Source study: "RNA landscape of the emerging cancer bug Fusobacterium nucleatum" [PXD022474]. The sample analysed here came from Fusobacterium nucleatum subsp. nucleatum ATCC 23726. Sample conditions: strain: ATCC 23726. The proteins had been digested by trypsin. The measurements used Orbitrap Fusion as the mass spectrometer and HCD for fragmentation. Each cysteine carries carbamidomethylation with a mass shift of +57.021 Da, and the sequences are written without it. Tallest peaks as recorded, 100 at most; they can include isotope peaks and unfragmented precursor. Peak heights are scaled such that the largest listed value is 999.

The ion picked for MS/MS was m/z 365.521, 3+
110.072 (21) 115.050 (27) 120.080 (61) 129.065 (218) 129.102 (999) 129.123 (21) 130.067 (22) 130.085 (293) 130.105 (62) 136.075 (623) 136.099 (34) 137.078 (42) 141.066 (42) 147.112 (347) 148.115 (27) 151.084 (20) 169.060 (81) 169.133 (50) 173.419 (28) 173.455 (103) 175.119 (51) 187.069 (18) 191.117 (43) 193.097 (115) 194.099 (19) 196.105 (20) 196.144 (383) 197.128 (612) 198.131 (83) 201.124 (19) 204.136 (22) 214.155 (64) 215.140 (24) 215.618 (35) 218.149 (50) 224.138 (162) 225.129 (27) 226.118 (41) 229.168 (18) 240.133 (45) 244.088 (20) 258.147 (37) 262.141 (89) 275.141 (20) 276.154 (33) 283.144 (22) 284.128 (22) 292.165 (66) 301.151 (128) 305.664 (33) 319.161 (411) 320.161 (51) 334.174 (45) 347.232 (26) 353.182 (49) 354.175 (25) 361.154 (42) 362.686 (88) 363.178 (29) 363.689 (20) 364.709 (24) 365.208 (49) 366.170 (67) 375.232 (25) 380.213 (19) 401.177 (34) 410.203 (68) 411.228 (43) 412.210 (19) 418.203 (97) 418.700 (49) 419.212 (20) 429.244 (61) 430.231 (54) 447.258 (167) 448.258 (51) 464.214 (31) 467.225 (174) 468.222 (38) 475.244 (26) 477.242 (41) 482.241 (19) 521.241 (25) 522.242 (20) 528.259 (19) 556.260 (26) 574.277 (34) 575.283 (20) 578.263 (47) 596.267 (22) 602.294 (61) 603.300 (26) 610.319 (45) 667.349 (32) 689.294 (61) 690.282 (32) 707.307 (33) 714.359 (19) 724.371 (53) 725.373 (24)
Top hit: QIEGGYKGDK
Confidence: near certain
Elemental formula: C47H75N13O17
Calculated monoisotopic mass: 1093.5404 Da
Intensity explained: 56%
Backbone bonds with an ion: 7 of 9
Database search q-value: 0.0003
Protein match: Putative K(+)-stimulated pyrophosphate-energized sodium pump (hppA, Q8RHJ2)
Location: 613-622
Protein's organism: Fusobacterium nucleatum
Precursor neutral mass: 1093.541 Da
Residues the ladder does not order: Q1-E3
Fragment matches: {"115.05": "internal-GG", "129.10": "y1-H2O+", "130.09": "y1-NH3+", "136.08": "immonium Y", "137.08": "immonium Y iso1", "147.11": "y1+", "148.12": "y1+ iso1", "214.16": "a2+", "215.62": "y4-NH3++", "224.14": "b2-H2O+", "262.14": "y2+", "292.17": "internal-YK", "301.15": "y3-H2O+", "305.66": "y5++", "319.16": "y3+", "320.16": "y3+ iso1", "334.17": "y6++", "353.18": "b3-H2O+", "354.18": "y7-NH3++", "362.69": "y7++", "410.20": "b4-H2O+", "418.20": "y8-H2O++", "429.24": "y4-H2O+", "430.23": "y4-NH3+", "447.26": "y4+", "448.26": "y4+ iso1", "464.21": "internal-YKGD", "467.23": "b5-H2O+", "610.32": "y5+", "667.35": "y6+", "724.37": "y7+", "725.37": "y7+ iso1"}